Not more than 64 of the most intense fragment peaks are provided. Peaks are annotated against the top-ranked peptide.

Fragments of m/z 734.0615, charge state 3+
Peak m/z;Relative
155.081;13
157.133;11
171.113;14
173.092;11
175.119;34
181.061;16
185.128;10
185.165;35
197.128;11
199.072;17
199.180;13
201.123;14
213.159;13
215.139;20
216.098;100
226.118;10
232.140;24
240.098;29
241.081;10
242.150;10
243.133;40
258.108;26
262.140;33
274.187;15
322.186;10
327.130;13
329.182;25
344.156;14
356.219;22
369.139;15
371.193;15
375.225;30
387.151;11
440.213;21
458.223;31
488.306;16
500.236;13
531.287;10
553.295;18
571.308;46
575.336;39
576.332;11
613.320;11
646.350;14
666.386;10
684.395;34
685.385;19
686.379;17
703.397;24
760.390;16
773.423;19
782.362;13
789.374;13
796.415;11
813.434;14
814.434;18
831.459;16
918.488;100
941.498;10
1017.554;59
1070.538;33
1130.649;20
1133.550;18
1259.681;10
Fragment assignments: 185.165 internal LV-28, 199.072 b(2)-17, 201.123 internal SL, 213.159 internal LV, 215.139 internal LE-28, 216.098 b(2), 240.098 internal EQ-18, 242.150 internal QL, 243.133 internal LE, 258.108 internal EQ, 262.140 y(2), 329.182 b(3), 344.156 internal SQQ, 356.219 internal LEL, 369.139 internal EQE-18, 371.193 internal QLE, 375.225 y(3), 387.151 internal EQE, 440.213 b(4)-18, 458.223 b(4), 488.306 y(4), 500.236 internal IEQE, 553.295 b(5)-18, 571.308 b(5), 575.336 y(5), 666.386 b(6)-18, 684.395 b(6), 685.385 y(6)-18, 686.379 y(6)-17, 703.397 y(6), 796.415 b(7)-17, 813.434 b(7), 814.434 y(7)-17, 831.459 y(7), 918.488 y(8), 941.498 b(8), 1017.554 y(9), 1070.538 b(9), 1130.649 y(10), 1259.681 y(11)
Best hit: SQLELIEQELVSQQSLLDK (confidence 99%)
Mods: none; Molecular formula: C95H162N24O35; Monoisotopic mass: 2199.1634 Da; Share of listed intensity explained: 75%; Bond coverage: 16 of 18; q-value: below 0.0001; Protein match: Membrane fusion protein (MFP) family protein (SPO3729, Q5LM35); Residues: 182-200; Order taken from the database: S1-Q2, D18-K19

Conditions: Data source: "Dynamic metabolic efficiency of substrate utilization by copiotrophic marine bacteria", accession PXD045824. The study's record names Alteromonas macleodii and Ruegeria pomeroyi DSS-3. Digested with trypsin. Source instrument: Orbitrap Fusion.